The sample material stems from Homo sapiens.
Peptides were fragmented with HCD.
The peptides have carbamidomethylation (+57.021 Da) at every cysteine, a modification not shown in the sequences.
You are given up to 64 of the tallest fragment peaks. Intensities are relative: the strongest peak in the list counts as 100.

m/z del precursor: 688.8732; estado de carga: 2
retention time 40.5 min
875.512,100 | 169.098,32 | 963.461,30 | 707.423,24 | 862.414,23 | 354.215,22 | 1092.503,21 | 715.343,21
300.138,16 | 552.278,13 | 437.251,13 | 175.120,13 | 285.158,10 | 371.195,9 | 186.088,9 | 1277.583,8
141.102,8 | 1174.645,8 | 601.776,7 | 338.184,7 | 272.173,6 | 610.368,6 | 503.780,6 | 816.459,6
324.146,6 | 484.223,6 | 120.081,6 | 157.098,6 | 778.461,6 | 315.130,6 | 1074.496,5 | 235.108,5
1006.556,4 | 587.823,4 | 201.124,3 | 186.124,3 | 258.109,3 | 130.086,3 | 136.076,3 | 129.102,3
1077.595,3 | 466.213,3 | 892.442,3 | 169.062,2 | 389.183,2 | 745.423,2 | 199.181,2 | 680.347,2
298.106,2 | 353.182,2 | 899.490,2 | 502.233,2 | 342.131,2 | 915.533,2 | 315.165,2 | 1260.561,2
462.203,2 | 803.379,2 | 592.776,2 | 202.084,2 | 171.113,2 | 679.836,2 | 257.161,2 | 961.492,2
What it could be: {"TTPAMPAPPLQPR": 0.99}
Formula: C61H101N17O17S | Monoisotopic mass: 1375.7282 Da | Intensity explained: 51% | Backbone bonds with an ion: 9 of 12 | Taxon: Homo sapiens | Neutral mass: 1375.732 Da
Peak identities:
int. PA-CO: 141.102
int. PA: 169.098
y_1: 175.120
y_2: 272.173
int. PAM: 300.138
b_4-H2O: 353.182
y_6^2+: 354.215
b_4: 371.195
b_5-H2O: 484.223
b_5: 502.233
y_9^2+: 503.780
y_11^2+: 587.823
y_5: 610.368
y_6: 707.423
y_7: 778.461
y_8: 875.512
y_9: 1006.556
y_10: 1077.595
y_11: 1174.645